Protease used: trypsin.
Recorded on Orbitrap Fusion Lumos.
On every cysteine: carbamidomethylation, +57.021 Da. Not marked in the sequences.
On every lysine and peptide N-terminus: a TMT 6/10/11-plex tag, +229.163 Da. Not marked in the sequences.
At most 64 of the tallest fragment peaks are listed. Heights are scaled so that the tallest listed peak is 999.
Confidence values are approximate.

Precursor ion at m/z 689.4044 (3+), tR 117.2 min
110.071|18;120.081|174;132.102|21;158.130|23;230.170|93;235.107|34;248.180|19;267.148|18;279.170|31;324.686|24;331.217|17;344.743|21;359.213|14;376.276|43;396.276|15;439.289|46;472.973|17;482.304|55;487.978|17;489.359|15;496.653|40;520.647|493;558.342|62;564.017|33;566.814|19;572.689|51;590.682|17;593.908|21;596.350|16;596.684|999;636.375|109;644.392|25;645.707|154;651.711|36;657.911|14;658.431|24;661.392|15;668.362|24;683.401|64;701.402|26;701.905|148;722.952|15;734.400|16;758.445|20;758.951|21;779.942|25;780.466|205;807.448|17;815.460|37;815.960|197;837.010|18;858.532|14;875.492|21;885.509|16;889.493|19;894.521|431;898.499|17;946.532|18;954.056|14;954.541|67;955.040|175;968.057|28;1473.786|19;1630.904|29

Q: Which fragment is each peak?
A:
- y1, 132.102
- y2, 279.170
- b1, 359.213
- b4 2+, 593.908
- b5 2+, 658.431
- b6 2+, 722.952
- b7 2+, 780.466
- b8 2+, 837.010
- b9 2+, 894.521
- b10 2+, 968.057
- b9-H2O 2+, 885.509
- a1, 331.217
- prec-H2O 3+, 683.401
- imm F, 120.081
- tag ion, 230.170

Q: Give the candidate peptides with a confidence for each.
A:
#1 EKLKEEDLDFL (confidence 0.99)

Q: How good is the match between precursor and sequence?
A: The theoretical m/z is 689.4045, which gives an error of -0.1 ppm.